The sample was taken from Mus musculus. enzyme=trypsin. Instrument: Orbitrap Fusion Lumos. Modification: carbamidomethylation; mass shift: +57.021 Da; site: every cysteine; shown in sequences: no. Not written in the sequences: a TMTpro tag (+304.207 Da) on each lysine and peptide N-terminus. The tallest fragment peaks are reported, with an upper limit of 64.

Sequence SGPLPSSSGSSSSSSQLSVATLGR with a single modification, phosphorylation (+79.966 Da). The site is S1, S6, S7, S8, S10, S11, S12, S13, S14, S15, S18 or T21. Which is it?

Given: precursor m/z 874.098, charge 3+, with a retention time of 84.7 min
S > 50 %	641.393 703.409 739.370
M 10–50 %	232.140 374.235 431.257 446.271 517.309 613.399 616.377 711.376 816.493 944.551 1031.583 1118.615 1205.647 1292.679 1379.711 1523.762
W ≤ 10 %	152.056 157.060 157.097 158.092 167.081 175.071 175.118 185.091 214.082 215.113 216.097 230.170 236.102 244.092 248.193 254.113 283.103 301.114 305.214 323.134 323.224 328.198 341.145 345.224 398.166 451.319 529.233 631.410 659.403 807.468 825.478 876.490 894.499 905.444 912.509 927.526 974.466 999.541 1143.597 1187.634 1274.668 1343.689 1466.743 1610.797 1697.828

There is a fit between b2 at 529.233 and b4 at 739.370 and S1, and none between b2 at 529.233 and b4 at 739.370 and S6. The signal assigned to b2 at 529.233, b4 at 739.370 and y18 at 1697.828 is compatible with S1 and not with S7. Evidence: b4 at 739.370, y17 at 1610.797 and y18 at 1697.828. Fits S1. Does not fit S8. Modified at S1: S[Phospho]GPLPSSSGSSSSSSQLSVATLGR.

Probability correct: 99%
Identified fragments:
mz,ion
175.118,y1
232.140,y2
345.224,y3
446.271,y4
517.309,y5
616.377,y6
703.409,y7
816.493,y8
944.551,y9
1031.583,y10
1118.615,y11
1205.647,y12
1292.679,y13
1379.711,y14
1466.743,y15
1523.762,y16
1610.797,y17
1697.828,y18
529.233,b2
739.370,b4
158.092,y1-NH3
215.113,y2-NH3
328.198,y3-NH3
927.526,y9-NH3
1187.634,y12-H2O
1274.668,y13-H2O
431.257,b2-H3PO4
641.393,b4-H3PO4
825.478,b6-H3PO4
905.444,b6-H2O
912.509,b7-H3PO4
999.541,b8-H3PO4
1143.597,b10-H3PO4
711.376,a4
157.060,int(SS-H2O)
157.097,int(PS-CO)
167.081,int(PS-H2O)
175.071,int(SS)
185.091,int(PS)
216.097,int(SQ)
305.214,cleaved tag